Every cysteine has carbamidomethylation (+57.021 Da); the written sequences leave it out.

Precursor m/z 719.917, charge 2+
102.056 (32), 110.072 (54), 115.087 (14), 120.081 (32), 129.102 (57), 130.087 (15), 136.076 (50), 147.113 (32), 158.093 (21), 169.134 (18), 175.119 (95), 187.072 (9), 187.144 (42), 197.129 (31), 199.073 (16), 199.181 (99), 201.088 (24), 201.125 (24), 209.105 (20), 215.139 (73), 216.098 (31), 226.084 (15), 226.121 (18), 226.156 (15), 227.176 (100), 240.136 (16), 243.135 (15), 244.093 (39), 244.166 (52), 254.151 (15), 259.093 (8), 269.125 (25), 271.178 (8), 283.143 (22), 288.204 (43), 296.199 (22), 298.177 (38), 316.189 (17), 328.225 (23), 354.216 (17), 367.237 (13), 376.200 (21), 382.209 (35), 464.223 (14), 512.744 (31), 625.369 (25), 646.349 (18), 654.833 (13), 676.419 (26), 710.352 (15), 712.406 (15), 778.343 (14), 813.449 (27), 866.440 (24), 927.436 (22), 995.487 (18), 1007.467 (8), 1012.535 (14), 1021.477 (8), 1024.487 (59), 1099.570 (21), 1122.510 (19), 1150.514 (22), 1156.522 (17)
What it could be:
  LLLSAQTSPQGVPK [firm, 99%]
Chemical formula: C64H111N17O20; Monoisotopic mass: 1437.8191 Da; Cleavages seen: 8 of 13; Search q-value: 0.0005; Protein's organism: Neurospora crassa; Residues the ladder does not order: A5-Q6, P9-V12
Peak annotations:
102.056 32 ?
110.072 54 ?
115.087 14 ?
120.081 32 ?
129.102 57 y1-H2O+
130.087 15 y1-NH3+
136.076 50 ?
147.113 32 y1+
158.093 21 ?
169.134 18 ?
175.119 95 ?
187.072 9 ?
187.144 42 ?
197.129 31 ?
199.073 16 ?
199.181 99 a2+
201.088 24 ?
201.125 24 ?
209.105 20 ?
215.139 73 ?
216.098 31 ?
226.084 15 ?
226.121 18 ?
226.156 15 y2-H2O+
227.176 100 b2+
240.136 16 ?
243.135 15 ?
244.093 39 ?
244.166 52 y2+
254.151 15 internal GVP
259.093 8 ?
269.125 25 ?
271.178 8 ?
283.143 22 internal PQG
288.204 43 ?
296.199 22 ?
298.177 38 ?
316.189 17 ?
328.225 23 ?
354.216 17 ?
367.237 13 ?
376.200 21 ?
382.209 35 internal PQGV
464.223 14 ?
512.744 31 ?
625.369 25 y6+
646.349 18 ?
654.833 13 ?
676.419 26 ?
710.352 15 ?
712.406 15 y7+
778.343 14 ?
813.449 27 y8+
866.440 24 ?
927.436 22 ?
995.487 18 ?
1007.467 8 ?
1012.535 14 y10+
1021.477 8 ?
1024.487 59 ?
1099.570 21 y11+
1122.510 19 ?
1150.514 22 ?
1156.522 17 ?

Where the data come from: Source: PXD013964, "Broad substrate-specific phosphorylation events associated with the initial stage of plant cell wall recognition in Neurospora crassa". Derived from Neurospora crassa. Recorded for this sample: strain: FGSC 2489; genotype: wild type; medium: Vogel's salts, pre-grown on 2% sucrose; treatment: D-galacturonic acid + L-rhamnose; dose: 1 mM each; time: 2 minute. Digestion: trypsin. Mass spectrometer: Q Exactive.